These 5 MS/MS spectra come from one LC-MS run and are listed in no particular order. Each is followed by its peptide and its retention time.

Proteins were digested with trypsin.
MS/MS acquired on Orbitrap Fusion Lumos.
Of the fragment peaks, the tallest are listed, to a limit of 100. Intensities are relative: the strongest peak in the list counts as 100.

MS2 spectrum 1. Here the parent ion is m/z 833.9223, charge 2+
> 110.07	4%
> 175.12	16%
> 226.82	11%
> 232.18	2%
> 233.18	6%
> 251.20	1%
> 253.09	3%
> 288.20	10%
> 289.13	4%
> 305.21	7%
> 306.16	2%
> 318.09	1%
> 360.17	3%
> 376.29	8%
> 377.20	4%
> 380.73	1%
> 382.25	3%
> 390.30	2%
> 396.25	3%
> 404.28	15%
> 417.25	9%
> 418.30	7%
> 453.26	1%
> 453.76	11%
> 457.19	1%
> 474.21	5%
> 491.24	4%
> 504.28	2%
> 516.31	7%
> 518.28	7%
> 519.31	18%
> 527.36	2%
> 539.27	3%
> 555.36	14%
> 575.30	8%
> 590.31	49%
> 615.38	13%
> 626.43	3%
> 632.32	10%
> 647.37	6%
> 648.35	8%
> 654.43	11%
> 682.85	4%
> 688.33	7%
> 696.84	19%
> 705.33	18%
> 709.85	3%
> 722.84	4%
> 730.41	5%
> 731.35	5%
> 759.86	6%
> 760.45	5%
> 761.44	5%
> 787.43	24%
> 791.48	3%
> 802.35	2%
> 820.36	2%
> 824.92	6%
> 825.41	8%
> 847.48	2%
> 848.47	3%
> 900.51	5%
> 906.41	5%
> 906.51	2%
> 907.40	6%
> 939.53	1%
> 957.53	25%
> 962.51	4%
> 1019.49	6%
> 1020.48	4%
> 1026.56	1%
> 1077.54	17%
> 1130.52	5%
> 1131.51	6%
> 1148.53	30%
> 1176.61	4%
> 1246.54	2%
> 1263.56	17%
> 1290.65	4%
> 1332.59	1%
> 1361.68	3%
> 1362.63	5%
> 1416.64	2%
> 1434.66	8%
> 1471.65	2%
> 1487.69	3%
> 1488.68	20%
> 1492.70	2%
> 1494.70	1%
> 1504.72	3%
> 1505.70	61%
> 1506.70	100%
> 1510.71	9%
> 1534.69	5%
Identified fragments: 175.12 (y1), 306.16 (y2), 377.20 (y3), 491.24 (y4), 590.31 (y5), 705.33 (y6), 820.36 (y7), 907.40 (y8), 1020.48 (y9), 1148.53 (y10), 1263.56 (y11), 404.28 (b1), 519.31 (b2), 647.37 (b3), 760.45 (b4), 847.48 (b5), 962.51 (b6), 1077.54 (b7), 1176.61 (b8), 1290.65 (b9), 1361.68 (b10), 289.13 (y2-NH3), 360.17 (y3-NH3), 474.21 (y4-NH3), 802.35 (y7-H2O), 1130.52 (y10-H2O), 1131.51 (y10-NH3), 1246.54 (y11-NH3), 376.29 (a1), 824.92 (precursor-H2O^2), 825.41 (precursor-NH3^2), 318.09 (int. SN(+0.98)D), 305.21 (whole tag)
Matches:
#1 (+304.21)-VDQLSN(+0.98)DVNAMR [95%]
Retention time: 62.8 min

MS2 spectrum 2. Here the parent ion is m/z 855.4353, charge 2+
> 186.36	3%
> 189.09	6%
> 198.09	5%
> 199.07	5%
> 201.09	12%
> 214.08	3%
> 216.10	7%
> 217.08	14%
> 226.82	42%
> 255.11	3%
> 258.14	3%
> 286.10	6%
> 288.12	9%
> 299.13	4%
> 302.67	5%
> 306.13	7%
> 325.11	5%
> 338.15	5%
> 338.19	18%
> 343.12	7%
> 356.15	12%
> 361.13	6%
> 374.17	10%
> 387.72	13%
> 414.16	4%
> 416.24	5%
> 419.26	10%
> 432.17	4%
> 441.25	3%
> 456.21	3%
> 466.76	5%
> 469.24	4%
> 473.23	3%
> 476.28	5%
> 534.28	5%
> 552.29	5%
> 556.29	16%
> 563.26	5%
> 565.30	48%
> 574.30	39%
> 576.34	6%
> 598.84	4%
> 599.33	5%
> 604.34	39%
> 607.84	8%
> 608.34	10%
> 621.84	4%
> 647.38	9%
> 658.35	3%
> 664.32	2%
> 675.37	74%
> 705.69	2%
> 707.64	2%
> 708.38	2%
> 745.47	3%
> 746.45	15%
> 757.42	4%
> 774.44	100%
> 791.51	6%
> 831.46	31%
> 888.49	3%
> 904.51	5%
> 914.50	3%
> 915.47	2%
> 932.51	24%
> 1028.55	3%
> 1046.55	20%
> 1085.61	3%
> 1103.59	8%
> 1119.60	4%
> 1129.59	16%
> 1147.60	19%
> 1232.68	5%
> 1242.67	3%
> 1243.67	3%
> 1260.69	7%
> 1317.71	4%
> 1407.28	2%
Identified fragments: 306.13 (y3), 563.26 (y6), 664.32 (y7), 419.26 (b1), 476.28 (b2), 604.34 (b3), 675.37 (b4), 774.44 (b5), 831.46 (b6), 932.51 (b7), 1046.55 (b8), 1147.60 (b9), 1260.69 (b10), 1317.71 (b11), 201.09 (y2-H2O), 288.12 (y3-H2O), 432.17 (y5-H2O), 658.35 (b4-NH3), 757.42 (b5-NH3), 914.50 (b7-H2O), 1028.55 (b8-H2O), 1129.59 (b9-H2O), 1242.67 (b10-H2O), 1243.67 (b10-NH3), 576.34 (a3), 647.38 (a4), 746.45 (a5), 904.51 (a7), 1119.60 (a9), 189.09 (int. SE-CO), 198.09 (int. TN-H2O), 199.07 (int. SE-H2O), 216.10 (int. TN), 217.08 (int. SE), 258.14 (int. VGT), 361.13 (int. GSSE), 374.17 (int. GTNT)
Matches:
#1 (+304.21)-NGQAVGTNTIGSSEA [99%]
Retention time: 43.7 min

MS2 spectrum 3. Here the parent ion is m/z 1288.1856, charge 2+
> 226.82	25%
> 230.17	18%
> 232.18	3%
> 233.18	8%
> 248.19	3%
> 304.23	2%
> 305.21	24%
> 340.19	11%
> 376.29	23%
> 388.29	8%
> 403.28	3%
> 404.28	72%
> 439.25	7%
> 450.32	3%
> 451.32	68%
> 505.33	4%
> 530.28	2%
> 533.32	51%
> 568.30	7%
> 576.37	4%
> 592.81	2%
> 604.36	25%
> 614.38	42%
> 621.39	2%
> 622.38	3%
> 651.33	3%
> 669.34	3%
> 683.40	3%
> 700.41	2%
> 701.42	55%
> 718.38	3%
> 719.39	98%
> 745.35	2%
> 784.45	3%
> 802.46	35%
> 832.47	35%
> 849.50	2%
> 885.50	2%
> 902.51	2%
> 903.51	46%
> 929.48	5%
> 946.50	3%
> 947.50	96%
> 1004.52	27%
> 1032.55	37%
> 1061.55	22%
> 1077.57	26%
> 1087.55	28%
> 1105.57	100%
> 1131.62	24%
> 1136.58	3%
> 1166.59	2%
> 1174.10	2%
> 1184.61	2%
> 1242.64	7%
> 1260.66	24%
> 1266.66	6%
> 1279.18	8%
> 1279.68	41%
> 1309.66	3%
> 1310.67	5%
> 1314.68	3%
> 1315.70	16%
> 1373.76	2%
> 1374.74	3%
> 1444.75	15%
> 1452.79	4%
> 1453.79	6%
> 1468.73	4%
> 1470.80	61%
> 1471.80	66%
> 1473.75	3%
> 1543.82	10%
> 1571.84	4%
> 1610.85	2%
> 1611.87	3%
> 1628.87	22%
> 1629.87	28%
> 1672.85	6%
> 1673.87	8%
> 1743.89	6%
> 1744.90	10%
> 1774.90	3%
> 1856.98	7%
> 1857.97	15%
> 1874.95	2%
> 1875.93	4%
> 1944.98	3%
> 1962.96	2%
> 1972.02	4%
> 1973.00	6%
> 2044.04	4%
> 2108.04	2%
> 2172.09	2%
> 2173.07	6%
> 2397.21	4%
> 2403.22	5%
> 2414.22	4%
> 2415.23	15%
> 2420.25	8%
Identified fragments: 451.32 (y1), 614.38 (y2), 701.42 (y3), 802.46 (y4), 903.51 (y5), 1032.55 (y6), 1131.62 (y7), 1260.66 (y8), 1470.80 (y10), 1571.84 (y11), 1628.87 (y12), 1743.89 (y13), 1856.98 (y14), 1972.02 (y15), 2172.09 (y17), 404.28 (b1), 533.32 (b2), 604.36 (b3), 719.39 (b4), 832.47 (b5), 947.50 (b6), 1004.52 (b7), 1105.57 (b8), 1315.70 (b10), 1444.75 (b11), 1543.82 (b12), 1672.85 (b13), 1874.95 (b15), 683.40 (y3-H2O), 784.45 (y4-H2O), 885.50 (y5-H2O), 1242.64 (y8-H2O), 1452.79 (y10-H2O), 1610.85 (y12-H2O), 1087.55 (b8-H2O), 1184.61 (b9-H2O), 376.29 (a1), 505.33 (a2), 576.37 (a3), 1077.57 (a8), 1279.18 (precursor-H2O^2), 1279.68 (precursor-NH3^2), 340.19 (int. PIE), 439.25 (int. PIEV), 568.30 (int. PIEVE), 305.21 (whole tag), 1453.79 (y10-H2O 13C), 1471.80 (y10 13C), 1629.87 (y12 13C), 1744.90 (y13 13C), 1857.97 (y14 13C)
Matches:
#1 (+304.21)-VEADLN(+0.98)GTPIEVETTSYK(+304.21) [99%]
Retention time: 74.6 min

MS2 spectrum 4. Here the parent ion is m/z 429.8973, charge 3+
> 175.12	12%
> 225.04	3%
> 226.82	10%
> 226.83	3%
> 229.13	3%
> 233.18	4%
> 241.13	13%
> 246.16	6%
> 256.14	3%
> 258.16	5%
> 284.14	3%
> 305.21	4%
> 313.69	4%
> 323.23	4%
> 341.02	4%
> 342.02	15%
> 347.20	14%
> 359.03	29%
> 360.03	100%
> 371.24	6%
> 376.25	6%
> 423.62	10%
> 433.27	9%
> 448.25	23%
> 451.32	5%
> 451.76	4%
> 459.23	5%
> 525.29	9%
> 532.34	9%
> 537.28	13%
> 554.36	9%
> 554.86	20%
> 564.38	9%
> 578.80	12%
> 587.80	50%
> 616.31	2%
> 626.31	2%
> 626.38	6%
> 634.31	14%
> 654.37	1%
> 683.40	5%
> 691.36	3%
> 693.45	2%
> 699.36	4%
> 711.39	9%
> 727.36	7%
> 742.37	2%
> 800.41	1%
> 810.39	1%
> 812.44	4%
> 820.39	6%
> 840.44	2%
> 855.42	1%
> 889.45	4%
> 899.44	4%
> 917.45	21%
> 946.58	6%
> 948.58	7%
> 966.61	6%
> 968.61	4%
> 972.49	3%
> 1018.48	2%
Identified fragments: 175.12 (y1), 246.16 (y2), 347.20 (y3), 448.25 (y4), 634.31 (y6), 820.39 (y7), 917.45 (y8), 459.23 (y8^2), 537.28 (y9^2), 587.80 (y10^2), 371.24 (b3), 654.37 (b5), 711.39 (b6), 840.44 (b7), 229.13 (y2-NH3), 899.44 (y8-H2O), 578.80 (y10-H2O^2), 626.38 (a5), 683.40 (a6), 812.44 (a7)
Matches:
#1 LTRPWGETTAR [99%]
Retention time: 34.3 min

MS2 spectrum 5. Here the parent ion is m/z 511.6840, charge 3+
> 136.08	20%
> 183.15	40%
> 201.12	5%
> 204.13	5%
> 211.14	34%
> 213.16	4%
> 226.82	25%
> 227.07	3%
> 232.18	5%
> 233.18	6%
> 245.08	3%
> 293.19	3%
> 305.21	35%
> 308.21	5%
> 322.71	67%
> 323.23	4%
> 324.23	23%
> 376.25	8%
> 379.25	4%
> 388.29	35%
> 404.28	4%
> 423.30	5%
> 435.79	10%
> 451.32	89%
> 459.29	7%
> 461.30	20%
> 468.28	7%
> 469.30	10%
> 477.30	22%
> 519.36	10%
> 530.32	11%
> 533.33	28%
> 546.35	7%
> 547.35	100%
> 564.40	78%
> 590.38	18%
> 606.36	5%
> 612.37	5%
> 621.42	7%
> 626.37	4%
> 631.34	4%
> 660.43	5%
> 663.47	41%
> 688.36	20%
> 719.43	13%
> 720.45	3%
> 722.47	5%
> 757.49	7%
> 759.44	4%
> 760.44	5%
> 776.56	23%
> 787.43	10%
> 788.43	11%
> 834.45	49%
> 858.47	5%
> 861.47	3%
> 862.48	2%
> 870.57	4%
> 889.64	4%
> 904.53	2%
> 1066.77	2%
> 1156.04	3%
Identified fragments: 451.32 (y1), 564.40 (y2), 663.47 (y3), 776.56 (y4), 889.64 (y5), 547.35 (b2), 322.71 (b3^2), 757.49 (b4), 379.25 (b4^2), 870.57 (b5), 435.79 (b5^2), 530.32 (b2-NH3), 519.36 (a2), 183.15 (int. PI-CO), 211.14 (int. PI), 213.16 (int. LV), 324.23 (int. PIL), 423.30 (int. PILV), 305.21 (whole tag)
Matches:
#1 NK(+304.21)PILVIK(+304.21) [99%]
Retention time: 63.0 min